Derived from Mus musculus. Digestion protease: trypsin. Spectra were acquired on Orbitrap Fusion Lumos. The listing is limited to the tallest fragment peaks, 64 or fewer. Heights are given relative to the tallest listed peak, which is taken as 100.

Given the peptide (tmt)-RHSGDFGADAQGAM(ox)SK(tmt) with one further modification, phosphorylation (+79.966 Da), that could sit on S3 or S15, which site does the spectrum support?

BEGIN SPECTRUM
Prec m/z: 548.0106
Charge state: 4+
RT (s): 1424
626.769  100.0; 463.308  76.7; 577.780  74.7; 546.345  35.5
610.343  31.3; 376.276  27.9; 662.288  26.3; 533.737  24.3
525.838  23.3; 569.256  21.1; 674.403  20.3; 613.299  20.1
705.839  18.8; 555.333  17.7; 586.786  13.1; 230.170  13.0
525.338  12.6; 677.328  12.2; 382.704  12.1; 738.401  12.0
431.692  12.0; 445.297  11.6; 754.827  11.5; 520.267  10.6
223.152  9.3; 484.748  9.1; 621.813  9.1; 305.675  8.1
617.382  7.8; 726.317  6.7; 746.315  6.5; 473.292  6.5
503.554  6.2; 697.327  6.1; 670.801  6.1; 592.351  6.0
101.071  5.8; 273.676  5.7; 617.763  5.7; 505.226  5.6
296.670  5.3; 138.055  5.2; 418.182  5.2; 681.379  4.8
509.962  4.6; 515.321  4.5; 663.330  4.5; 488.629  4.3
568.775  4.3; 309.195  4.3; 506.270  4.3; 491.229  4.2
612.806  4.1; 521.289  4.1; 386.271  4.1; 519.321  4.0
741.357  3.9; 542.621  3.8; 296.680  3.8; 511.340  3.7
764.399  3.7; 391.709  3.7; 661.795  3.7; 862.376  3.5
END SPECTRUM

Result: site S3, (tmt)-RHS(ph)GDFGADAQGAM(ox)SK(tmt). Ion(s) y2 at 463.308, y3 at 610.343 and b9++ at 626.769: match for S3, no match for S15.

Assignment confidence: near certain
Identified fragments:
101.071 → immonium Q
223.152 → y2-H2O++
230.170 → tag ion
273.676 → y3-CH4SO++
296.670 → y3-H2O++
296.680 → b3-H3PO4++
305.675 → y3++
376.276 → y1
382.704 → b5-H3PO4++
386.271 → b1
418.182 → b9+++
431.692 → b5++
445.297 → y2-H2O
463.308 → y2
484.748 → b7-H3PO4++
503.554 → b12+++
505.226 → b6++
520.267 → b8-H3PO4++
533.737 → b7++
546.345 → y3-CH4SO
569.256 → b8++
577.780 → b9-H3PO4++
592.351 → b3-H3PO4
610.343 → y3
613.299 → b10-H3PO4++
617.382 → y4-CH4SO
617.763 → b9-H2O++
626.769 → b9++
662.288 → b10++
674.403 → y5-CH4SO
677.328 → b11-H3PO4++
681.379 → y4
705.839 → b12-H3PO4++
726.317 → b11++
738.401 → y5
741.357 → b13-H3PO4++
746.315 → b12-NH3++
754.827 → b12++
764.399 → b5-H3PO4
862.376 → b5